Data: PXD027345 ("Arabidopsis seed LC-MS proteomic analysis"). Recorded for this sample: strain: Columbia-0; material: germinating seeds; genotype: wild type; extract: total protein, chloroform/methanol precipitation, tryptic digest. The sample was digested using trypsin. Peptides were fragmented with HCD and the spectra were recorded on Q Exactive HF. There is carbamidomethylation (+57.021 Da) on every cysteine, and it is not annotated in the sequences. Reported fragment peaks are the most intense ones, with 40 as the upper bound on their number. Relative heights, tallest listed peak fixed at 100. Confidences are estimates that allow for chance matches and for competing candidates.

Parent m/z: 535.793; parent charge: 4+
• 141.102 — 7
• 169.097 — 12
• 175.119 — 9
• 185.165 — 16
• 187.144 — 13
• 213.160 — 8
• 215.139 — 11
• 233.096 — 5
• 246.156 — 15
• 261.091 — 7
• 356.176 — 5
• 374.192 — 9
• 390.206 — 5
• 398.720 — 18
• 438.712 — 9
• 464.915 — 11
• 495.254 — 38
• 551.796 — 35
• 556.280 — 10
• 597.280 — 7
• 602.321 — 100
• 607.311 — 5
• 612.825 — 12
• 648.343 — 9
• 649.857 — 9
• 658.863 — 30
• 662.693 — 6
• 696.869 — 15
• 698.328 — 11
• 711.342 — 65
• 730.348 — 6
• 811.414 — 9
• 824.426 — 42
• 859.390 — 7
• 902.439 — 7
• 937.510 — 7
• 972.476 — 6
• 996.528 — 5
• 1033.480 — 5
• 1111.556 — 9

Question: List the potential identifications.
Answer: {"GPVREGDILTLLESEREAR": 0.99}

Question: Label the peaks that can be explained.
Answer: 602.321 y10++; 711.342 b7; 824.426 b8; 495.254 y8++; 551.796 y9++; 658.863 y11++; 246.156 y2; 187.144 LT-CO internal; 215.139 LT internal; 438.712 y7++; 175.119 y1; 649.857 y11-H2O++; 374.192 y6++; 859.390 y7-NH3; 937.510 b9; 972.476 y8-NH3; 662.693 y17+++; 730.348 y6-NH3; 356.176 b7++

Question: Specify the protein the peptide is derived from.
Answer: Small ribosomal subunit protein eS28z/eS28y (RPS28A, Q9SR73), residues 43 to 61; it is shared, with other genes numbering 3.

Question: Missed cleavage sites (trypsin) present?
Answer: 2 (after R4 and R16).